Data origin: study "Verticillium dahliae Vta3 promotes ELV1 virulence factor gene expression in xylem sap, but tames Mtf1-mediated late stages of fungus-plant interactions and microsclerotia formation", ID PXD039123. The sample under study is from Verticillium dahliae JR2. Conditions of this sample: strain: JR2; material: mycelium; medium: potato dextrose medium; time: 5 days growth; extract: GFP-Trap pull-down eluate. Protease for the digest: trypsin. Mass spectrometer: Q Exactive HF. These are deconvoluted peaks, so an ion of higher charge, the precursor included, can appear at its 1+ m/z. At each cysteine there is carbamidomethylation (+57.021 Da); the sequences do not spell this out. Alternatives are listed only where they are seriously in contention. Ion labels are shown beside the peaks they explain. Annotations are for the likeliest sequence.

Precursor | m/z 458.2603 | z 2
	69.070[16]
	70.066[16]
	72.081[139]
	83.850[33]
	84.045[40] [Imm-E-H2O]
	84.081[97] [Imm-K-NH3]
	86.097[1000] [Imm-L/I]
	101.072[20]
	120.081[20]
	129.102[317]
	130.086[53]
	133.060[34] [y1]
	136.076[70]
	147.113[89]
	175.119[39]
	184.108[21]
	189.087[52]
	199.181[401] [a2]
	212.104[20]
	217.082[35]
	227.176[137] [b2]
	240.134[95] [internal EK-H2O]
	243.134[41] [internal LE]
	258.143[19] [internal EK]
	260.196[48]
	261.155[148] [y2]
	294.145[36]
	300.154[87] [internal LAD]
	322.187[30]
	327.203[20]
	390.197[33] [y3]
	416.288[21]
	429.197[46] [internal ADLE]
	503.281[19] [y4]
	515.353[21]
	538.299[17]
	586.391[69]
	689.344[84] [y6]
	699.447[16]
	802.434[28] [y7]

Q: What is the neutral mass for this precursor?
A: By the relation M = (m/z − 1.00728) × 2, M is 914.506 Da.

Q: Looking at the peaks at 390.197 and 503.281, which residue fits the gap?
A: Peak-to-peak difference 113.084; matches leucine or isoleucine (L/I), residue mass 113.084.

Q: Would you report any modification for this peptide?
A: No, nothing to report.

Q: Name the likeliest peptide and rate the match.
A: ILADLEKN, very strong, 99%